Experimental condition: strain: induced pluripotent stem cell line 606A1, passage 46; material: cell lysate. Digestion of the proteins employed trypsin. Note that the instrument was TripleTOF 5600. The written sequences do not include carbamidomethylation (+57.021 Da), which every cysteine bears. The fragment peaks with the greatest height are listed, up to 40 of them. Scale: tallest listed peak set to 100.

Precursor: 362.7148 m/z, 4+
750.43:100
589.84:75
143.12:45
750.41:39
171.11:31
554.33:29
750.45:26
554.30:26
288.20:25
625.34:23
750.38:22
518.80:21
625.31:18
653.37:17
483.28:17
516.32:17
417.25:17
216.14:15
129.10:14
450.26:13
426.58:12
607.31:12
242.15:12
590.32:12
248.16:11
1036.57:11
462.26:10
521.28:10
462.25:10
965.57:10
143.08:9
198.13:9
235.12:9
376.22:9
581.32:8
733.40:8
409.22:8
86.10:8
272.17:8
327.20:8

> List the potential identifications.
{"VAVAAASKPHVEIR": 0.99}

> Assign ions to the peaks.
288.20,y2
417.25,y3
516.32,y4
653.37,y5
750.43,y6
965.57,y8
1036.57,y9
518.80,y9++
589.84,y11++
426.58,y12+++
450.26,y13+++
171.11,b2
483.28,b6
733.40,y6-NH3
581.32,y11-NH3++
143.12,a2
143.08,int AA
235.12,int PH
242.15,int AVA

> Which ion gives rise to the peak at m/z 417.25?
The peak at m/z 417.25 is assigned to y3, which represents the last 3 residues (EIR), charge 1+.

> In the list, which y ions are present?
y2, y3, y4, y5, y6, y8, y9, y11, y12 and y13.

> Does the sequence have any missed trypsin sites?
None.

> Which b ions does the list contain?
b2 and b6.